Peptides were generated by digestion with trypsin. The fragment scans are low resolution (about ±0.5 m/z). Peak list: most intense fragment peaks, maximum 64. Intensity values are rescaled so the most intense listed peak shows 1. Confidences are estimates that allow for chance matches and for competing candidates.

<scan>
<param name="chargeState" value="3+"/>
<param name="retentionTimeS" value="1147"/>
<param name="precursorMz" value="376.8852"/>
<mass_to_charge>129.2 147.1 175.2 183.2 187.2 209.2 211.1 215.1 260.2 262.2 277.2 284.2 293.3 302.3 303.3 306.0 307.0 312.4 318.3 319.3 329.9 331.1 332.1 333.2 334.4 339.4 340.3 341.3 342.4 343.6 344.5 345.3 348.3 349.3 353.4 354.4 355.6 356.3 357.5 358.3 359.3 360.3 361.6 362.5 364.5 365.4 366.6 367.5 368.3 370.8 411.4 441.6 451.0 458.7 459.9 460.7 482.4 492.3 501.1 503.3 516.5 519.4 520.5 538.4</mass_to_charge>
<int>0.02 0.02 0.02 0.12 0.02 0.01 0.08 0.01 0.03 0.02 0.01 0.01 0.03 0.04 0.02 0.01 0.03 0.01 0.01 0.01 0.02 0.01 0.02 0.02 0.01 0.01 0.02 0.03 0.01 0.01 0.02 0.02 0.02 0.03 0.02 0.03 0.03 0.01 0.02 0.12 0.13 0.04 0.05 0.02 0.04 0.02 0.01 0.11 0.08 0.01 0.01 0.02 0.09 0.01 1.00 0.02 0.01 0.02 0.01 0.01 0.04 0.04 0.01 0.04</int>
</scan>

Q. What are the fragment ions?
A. 519.4 = y4 | 459.9 = y8²⁺ | 516.5 = y9²⁺ +L | 211.1 = b2 +PL | 354.4 = b7²⁺ | 451.0 = y8-H2O²⁺ | 183.2 = a2 | 520.5 = y4 isotope

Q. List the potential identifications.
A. PLPSSKPFQK
Posterior probability: 99%
Lower-ranked matches: nothing close